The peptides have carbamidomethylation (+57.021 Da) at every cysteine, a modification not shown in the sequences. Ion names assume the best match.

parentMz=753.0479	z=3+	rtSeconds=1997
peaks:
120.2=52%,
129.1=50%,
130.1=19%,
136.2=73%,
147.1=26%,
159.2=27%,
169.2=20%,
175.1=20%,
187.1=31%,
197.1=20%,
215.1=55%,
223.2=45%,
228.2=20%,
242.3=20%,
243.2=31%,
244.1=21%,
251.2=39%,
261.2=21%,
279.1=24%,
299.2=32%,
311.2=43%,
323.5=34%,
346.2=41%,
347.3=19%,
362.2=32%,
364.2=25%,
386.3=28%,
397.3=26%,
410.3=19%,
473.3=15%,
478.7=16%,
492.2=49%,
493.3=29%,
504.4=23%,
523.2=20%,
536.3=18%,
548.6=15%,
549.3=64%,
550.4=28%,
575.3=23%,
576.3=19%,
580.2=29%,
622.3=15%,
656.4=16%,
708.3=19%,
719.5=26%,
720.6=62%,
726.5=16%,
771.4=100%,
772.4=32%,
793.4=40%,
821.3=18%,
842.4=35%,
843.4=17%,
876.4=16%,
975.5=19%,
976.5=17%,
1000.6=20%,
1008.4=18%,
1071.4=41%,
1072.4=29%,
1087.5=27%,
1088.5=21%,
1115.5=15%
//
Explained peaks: y1-H2O = 129.1, Y immonium = 136.2, y1 = 147.1, a2 = 223.2, y2-H2O = 243.2, b2 = 251.2, y2 = 261.2, b3-H2O = 346.2, y3 = 362.2, b3 = 364.2, y7(2+) = 386.3, b7(2+) = 397.3, b8(2+) = 478.7, b4 = 492.2, b9(2+) = 536.3, b5 = 549.3, b5 isotope = 550.4, y5 = 575.3, y6-H2O = 656.4, b13(2+) = 708.3, y7 = 771.4, y7 isotope = 772.4, b7 = 793.4, y8 = 842.4, y8 isotope = 843.4, y10 = 1000.6, b9 = 1071.4, b9 isotope = 1072.4, y11 = 1087.5, y11 isotope = 1088.5
Best hit: HIIQGPM(ox)YDVSGTAPVNVTNK, high
Modifications: oxidation on M7
Error: +0.4 ppm
Cleavages seen: 15 of 20
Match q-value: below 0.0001
Protein's organism: Escherichia coli
Measured neutral mass: 2256.122 Da

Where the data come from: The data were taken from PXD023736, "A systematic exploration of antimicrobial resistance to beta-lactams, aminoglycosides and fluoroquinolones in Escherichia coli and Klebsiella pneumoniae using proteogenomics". The sample derives from Escherichia coli. Clinical Escherichia coli and Klebsiella pneumoniae isolates were profiled by whole genome sequencing, broth microdilution susceptibility testing and shotgun proteomics to see which antimicrobial resistance proteins can be detected by LC-MS/MS and explain resistance to beta-lactams, aminoglycosides and fluoroquinolones. Protein abundances, including porins, were compared between resistant and susceptible isolates. The sample: material: cell pellet; medium: Mueller-Hinton II broth; time: overnight culture. Digestion was done with trypsin. Fragment spectra were generated by HCD and measured on Orbitrap Fusion Lumos. MS2 resolution: low (0.5 m/z tolerance).